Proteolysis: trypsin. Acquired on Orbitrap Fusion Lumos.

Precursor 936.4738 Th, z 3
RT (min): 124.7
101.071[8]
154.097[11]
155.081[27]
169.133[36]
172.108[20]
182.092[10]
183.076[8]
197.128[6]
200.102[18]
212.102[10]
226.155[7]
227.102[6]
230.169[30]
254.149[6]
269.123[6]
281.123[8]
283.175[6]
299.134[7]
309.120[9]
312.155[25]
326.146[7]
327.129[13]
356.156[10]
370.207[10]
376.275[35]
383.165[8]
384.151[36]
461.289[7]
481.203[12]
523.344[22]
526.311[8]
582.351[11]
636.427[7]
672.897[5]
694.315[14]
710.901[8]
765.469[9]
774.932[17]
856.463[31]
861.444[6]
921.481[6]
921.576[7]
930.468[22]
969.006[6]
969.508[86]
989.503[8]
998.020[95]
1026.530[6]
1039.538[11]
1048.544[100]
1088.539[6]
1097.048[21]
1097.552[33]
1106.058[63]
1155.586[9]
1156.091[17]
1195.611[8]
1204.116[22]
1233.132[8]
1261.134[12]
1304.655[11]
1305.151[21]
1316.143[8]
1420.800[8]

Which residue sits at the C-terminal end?
It is lysine (K).

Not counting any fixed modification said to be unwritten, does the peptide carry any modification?
Yes, a TMT 6/10/11-plex tag on K23.

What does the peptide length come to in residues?
It contains 23 residues.

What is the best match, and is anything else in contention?
QASGGPVDTGPEYQQELERELFK[TMT6plex]
Confidence: 99%

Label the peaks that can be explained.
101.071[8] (a1+)
154.097[11] (?)
155.081[27] (internal GP)
169.133[36] (internal PV-CO)
172.108[20] (a2+)
182.092[10] (b2-H2O+)
183.076[8] (b2-NH3+)
197.128[6] (internal PV)
200.102[18] (b2+)
212.102[10] (internal GGP)
226.155[7] (?)
227.102[6] (internal PE)
230.169[30] (cleaved tag)
254.149[6] (internal GPV)
269.123[6] (b3-H2O+)
281.123[8] (?)
283.175[6] (?)
299.134[7] (internal SGGP)
309.120[9] (?)
312.155[25] (internal PVD)
326.146[7] (b4-H2O+)
327.129[13] (b4-NH3+)
356.156[10] (?)
370.207[10] (?)
376.275[35] (y1+)
383.165[8] (b5-H2O+)
384.151[36] (b5-NH3+)
461.289[7] (y5++)
481.203[12] (b6-NH3+)
523.344[22] (y2+)
526.311[8] (?)
582.351[11] (y7++)
636.427[7] (y3+)
672.897[5] (?)
694.315[14] (b8-H2O+)
710.901[8] (y9++)
765.469[9] (y4+)
774.932[17] (y10++)
856.463[31] (y11++)
861.444[6] (?)
921.481[6] (?)
921.576[7] (y5+)
930.468[22] (precursor-H2O+++)
969.006[6] (?)
969.508[86] (y13++)
989.503[8] (y14-NH3++)
998.020[95] (y14++)
1026.530[6] (?)
1039.538[11] (y15-H2O++)
1048.544[100] (y15++)
1088.539[6] (?)
1097.048[21] (y16-H2O++)
1097.552[33] (y16-NH3++)
1106.058[63] (y16++)
1155.586[9] (y17++)
1156.091[17] (y17++ isotope)
1195.611[8] (y18-NH3++)
1204.116[22] (y18++)
1233.132[8] (?)
1261.134[12] (y20++)
1304.655[11] (y21++)
1305.151[21] (y21++ isotope)
1316.143[8] (?)
1420.800[8] (y9+)